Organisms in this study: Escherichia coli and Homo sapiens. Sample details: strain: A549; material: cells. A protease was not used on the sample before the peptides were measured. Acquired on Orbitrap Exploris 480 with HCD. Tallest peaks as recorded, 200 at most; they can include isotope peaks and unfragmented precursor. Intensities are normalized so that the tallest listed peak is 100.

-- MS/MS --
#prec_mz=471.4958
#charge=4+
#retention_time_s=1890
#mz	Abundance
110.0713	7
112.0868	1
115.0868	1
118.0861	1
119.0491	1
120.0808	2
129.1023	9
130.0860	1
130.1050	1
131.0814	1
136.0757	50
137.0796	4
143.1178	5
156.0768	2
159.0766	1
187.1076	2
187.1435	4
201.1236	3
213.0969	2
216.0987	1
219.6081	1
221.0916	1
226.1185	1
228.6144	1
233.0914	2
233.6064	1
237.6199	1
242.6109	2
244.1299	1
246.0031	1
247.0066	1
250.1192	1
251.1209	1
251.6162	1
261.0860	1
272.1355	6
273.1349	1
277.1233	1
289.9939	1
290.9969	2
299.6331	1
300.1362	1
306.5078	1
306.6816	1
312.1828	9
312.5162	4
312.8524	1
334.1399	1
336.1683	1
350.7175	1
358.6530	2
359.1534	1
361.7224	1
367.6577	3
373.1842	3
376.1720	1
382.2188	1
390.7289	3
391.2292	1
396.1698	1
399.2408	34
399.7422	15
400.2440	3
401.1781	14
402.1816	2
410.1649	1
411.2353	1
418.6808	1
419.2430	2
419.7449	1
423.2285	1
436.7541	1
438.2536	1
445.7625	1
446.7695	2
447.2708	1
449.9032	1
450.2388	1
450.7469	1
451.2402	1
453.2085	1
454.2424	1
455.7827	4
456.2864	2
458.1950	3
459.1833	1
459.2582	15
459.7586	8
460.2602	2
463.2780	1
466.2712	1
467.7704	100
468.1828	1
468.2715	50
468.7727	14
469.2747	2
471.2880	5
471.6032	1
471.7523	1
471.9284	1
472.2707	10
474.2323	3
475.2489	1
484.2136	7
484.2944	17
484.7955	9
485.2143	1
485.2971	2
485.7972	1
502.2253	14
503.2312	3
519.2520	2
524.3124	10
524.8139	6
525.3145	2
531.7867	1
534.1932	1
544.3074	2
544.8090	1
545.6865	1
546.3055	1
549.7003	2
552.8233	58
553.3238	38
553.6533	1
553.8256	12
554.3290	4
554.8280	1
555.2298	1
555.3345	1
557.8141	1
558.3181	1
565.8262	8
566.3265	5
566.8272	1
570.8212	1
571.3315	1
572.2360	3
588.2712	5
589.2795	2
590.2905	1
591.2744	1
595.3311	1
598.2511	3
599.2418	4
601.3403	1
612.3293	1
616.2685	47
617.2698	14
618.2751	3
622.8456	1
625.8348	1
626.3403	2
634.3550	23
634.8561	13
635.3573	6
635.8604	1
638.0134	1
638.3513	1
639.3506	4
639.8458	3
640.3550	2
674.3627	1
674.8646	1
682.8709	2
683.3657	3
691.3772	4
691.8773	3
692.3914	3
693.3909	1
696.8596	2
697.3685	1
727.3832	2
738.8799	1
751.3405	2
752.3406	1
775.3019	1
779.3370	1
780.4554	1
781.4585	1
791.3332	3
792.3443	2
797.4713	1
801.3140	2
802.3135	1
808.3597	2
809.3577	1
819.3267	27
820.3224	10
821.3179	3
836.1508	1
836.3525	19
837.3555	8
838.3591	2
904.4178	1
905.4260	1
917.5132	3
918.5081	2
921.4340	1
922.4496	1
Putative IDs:
- RDETNYGIPQRALRGH, probability 99%
PTMs: none
Calculated mass: 1881.9558 Da
Error: -0.9 ppm
Explained intensity: 70%
Bond coverage: 10 of 15
Taxon: Homo sapiens
Stretches of unproven order: R1-D2, Q10-R14
Peaks accounted for: 156.0768 y1 +H, 213.0969 y2 +G, 419.2430 y7²⁺, 467.7704 y8²⁺ +P, 312.1828 y8³⁺, 524.3124 y9²⁺ +I, 552.8233 y10²⁺ +G, 634.3550 y11²⁺ +Y, 691.3772 y12²⁺ +N, 272.1355 b2 +RD, 401.1781 b3 +E, 502.2253 b4 +T, 251.6162 b4²⁺, 616.2685 b5 +N, 779.3370 b6 +Y, 836.3525 b7 +G, 418.6808 b7²⁺, 692.3914 y6-NH3, 917.5132 y8-NH3, 459.2582 y8-NH3²⁺, 544.3074 y10-NH3²⁺, 484.2136 b4-H2O, 242.6109 b4-H2O²⁺, 599.2418 b5-NH3, 299.6331 b5-H2O²⁺, 819.3267 b7-NH3, 410.1649 b7-NH3²⁺, 373.1842 a3, 474.2323 a4, 588.2712 a5, 751.3405 a6, 808.3597 a7, 216.0987 int(TN), 221.0916 int(YG), 226.1185 int(PQ), 382.2188 int(PQR), 110.0713 imm H, 112.0868 imm R-NH3, 136.0757 imm Y, 137.0796 imm Y 13C, 300.1362 b5-H2O²⁺ 13C, 312.5162 y8³⁺ 13C, 312.8524 y8³⁺ 13C2, 402.1816 b3 13C, 419.7449 y7²⁺ 13C, 459.7586 y8-NH3²⁺ 13C, 460.2602 y8-NH3²⁺ 13C2, 468.2715 y8²⁺ 13C, 468.7727 y8²⁺ 13C2, 469.2747 y8²⁺ 13C3, 485.2143 b4-H2O 13C, 503.2312 b4 13C, 524.8139 y9²⁺ 13C, 525.3145 y9²⁺ 13C2, 544.8090 y10-NH3²⁺ 13C, 553.3238 y10²⁺ 13C, 553.8256 y10²⁺ 13C2, 554.3290 y10²⁺ 13C3, 589.2795 a5 13C, 617.2698 b5 13C, 618.2751 b5 13C2, 634.8561 y11²⁺ 13C, 635.3573 y11²⁺ 13C2, 635.8604 y11²⁺ 13C3, 691.8773 y12²⁺ 13C, 693.3909 y6-NH3 13C, 752.3406 a6 13C, 809.3577 a7 13C, 837.3555 b7 13C, 838.3591 b7 13C2